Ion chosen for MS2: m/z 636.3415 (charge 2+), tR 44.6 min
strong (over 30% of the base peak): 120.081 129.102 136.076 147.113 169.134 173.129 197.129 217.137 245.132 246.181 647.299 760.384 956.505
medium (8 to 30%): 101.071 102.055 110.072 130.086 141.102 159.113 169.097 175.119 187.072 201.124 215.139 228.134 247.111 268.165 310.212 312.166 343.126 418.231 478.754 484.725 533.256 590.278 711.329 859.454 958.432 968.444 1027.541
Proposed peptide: LMAPVLGGN(+0.98)GDVK 0.98
Modified residues: deamidation on N9 | Formula: C55H94N14O18S | Mass error: +7.3 ppm | Backbone bonds with an ion: 10 of 12 | Order not shown by the fragments: L1-M2, G10-D11
Annotation: 129.102 y1-H2O+, 130.086 y1-NH3+, 141.102 int AP-CO, 147.113 y1+, 169.097 int AP, 169.134 int PV-CO, 197.129 int PV, 217.137 a2+, 228.134 int LGG, 245.132 b2+, 246.181 y2+, 268.165 int APV, 310.212 int PVL, 418.231 y4+, 478.754 y10++, 533.256 y5+, 590.278 y6+, 647.299 y7+, 760.384 y8+, 859.454 y9+, 956.505 y10+, 1027.541 y11+

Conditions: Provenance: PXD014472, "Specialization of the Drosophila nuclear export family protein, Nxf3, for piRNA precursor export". Sample from Drosophila melanogaster. The study asks how piRNA precursors from dual-strand clusters in Drosophila ovaries are exported from the nucleus, and identifies Bootlegger and Nxf3 as required factors. Nxf3 was immunoprecipitated from wild-type ovaries and its co-purifying proteins were identified by mass spectrometry. Conditions of this sample: strain: w1118; material: ovary; genotype: wild type (control); time: 3-5 days old; treatment: Nxf3 immunoprecipitation; extract: anti-Nxf3 immunoprecipitate, on-bead trypsin digest. Peptides were produced with trypsin as the protease. Spectra were recorded on Q Exactive HF using HCD fragmentation.